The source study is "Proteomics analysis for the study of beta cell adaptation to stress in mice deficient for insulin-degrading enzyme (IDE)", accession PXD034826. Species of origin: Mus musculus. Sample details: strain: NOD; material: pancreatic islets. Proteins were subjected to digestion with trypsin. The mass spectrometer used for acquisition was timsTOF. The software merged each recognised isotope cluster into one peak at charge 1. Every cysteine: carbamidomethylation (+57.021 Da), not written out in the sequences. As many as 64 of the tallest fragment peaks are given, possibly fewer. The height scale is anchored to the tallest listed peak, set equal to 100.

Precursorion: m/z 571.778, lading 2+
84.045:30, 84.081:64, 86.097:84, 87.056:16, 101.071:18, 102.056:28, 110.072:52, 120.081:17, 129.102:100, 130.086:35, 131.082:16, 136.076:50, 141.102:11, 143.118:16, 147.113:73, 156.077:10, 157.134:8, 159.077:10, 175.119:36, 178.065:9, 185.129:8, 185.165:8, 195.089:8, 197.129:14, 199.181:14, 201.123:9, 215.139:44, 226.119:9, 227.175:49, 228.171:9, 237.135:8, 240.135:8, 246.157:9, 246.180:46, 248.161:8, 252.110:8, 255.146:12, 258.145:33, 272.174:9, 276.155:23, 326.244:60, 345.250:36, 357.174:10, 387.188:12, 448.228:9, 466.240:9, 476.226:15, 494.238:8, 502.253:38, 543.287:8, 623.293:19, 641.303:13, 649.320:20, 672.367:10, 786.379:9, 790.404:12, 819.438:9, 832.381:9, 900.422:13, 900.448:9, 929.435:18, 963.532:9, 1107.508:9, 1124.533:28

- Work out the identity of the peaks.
  147.113	y1 +K
276.155	y2 +E
502.253	y4 +PE
649.320	y5 +F
786.379	y6 +H
900.422	y7 +N
357.174	b3 +ELN
494.238	b4 +H
641.303	b5 +F
129.102	y1-H2O
130.086	y1-NH3
258.145	y2-H2O
387.188	y3-H2O
476.226	b4-H2O
623.293	b5-H2O
102.056	a1
215.139	a2
466.240	a4
84.045	E-H2O immonium
84.081	K-NH3 immonium
86.097	L/I immonium
87.056	N immonium
110.072	H immonium
120.081	F immonium

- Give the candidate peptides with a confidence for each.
  ELNHFPEEK
How sure: 99%

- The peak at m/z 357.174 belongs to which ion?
  The signal at m/z 357.174 is annotated b3: the first 3 residues (ELN), charge 1+.

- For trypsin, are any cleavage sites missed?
  No.